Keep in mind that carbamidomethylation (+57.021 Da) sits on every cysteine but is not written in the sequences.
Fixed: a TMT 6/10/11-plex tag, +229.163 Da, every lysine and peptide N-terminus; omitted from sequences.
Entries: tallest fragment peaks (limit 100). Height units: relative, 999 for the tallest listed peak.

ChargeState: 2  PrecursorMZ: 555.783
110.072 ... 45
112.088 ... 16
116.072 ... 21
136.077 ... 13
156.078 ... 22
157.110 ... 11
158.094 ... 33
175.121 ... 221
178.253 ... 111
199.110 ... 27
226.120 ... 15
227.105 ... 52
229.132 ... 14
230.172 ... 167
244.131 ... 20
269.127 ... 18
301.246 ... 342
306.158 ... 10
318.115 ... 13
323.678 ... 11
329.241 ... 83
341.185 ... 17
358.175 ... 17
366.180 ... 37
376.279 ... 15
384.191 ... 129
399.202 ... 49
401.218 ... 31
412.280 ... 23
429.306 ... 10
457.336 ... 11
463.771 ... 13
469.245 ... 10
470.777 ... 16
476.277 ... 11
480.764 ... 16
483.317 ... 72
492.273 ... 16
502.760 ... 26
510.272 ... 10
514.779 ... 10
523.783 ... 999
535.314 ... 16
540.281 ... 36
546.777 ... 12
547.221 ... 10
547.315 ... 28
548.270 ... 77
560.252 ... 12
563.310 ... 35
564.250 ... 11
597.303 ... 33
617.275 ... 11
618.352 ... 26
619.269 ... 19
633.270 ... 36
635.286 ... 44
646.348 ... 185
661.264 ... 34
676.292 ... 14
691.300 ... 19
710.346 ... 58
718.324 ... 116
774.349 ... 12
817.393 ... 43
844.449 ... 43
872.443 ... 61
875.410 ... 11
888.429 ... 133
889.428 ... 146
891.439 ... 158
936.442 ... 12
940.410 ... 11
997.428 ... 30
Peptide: VM[Oxidation]AM[Dioxidation]PER (confidence 90%)
Modified residues: oxidation on M2 and dioxidation on M4; Matched intensity: 63%; Bond coverage: 5 of 6; Measured neutral mass: 1109.551 Da; Order taken from the database: P5-E6
Matched peaks: Imm-R-17 at 112.088, y1-18 at 157.110, y1-17 at 158.094, y1 at 175.121, intact tag at 230.172, a1 at 301.246, b1 at 329.241, y3-17 at 384.191, y3 at 401.218, b2-64 at 412.280, b2 at 476.277, b3-64 at 483.317, parent-64^2 at 523.783, parent-18^2 at 546.777, y4-17 at 547.221, b3 at 547.315, y4 at 564.250, y5-18 at 617.275, y5 at 635.286, b4-64 at 646.348, b4 at 710.346, y6-64 at 718.324, b6-64 at 872.443, b6 at 936.442

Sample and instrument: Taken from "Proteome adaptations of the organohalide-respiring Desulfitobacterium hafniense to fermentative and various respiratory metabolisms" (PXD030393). Sample species: Desulfitobacterium hafniense DCB-2. The enzyme used for digestion was trypsin. Instrument used: Orbitrap Fusion Lumos. Fragmentation used: HCD.